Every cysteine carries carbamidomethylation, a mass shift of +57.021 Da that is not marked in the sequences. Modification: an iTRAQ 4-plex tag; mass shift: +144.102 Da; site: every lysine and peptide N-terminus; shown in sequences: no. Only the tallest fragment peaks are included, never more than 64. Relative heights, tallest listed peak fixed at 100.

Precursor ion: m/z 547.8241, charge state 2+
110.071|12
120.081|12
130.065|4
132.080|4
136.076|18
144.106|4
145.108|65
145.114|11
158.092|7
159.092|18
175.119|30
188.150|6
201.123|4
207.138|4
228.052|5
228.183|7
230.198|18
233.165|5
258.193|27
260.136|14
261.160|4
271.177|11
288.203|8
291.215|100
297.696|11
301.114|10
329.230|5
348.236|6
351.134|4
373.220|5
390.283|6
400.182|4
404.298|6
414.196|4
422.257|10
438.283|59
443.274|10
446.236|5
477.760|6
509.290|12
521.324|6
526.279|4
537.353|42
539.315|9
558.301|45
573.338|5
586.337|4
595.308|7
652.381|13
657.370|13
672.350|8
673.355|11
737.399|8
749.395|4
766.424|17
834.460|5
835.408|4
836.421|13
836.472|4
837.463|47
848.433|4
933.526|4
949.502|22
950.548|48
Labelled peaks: 291.215 [y1], 438.283 [y2], 537.353 [y3], 652.381 [y4], 766.424 [y5], 837.463 [y6], 258.193 [b1], 329.230 [b2], 443.274 [b3], 558.301 [b4], 657.370 [b5], 749.395 [y5-NH3], 230.198 [a1], 539.315 [parent-NH3^2], 301.114 [int. AND], 400.182 [int. ANDV], 120.081 [imm(F)], 145.108 [intact tag]
Interpretation: IANDVFK
Match confidence: 99%
Modifications: only the fixed ones | Bonds covered: 6 of 6 | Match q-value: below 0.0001 | Source protein: Long-chain fatty acid transport protein 4 (Slc27a4, Q91VE0) | Observed mass: 1093.634 Da | Residues the ladder does not order: none

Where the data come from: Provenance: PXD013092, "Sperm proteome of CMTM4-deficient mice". The sample was sourced from Mus musculus. Experimental condition: material: sperm; itraq mix: Cmtm4 knockout and wild type. Digestion of the proteins employed trypsin. The mass spectrometer was Q Exactive.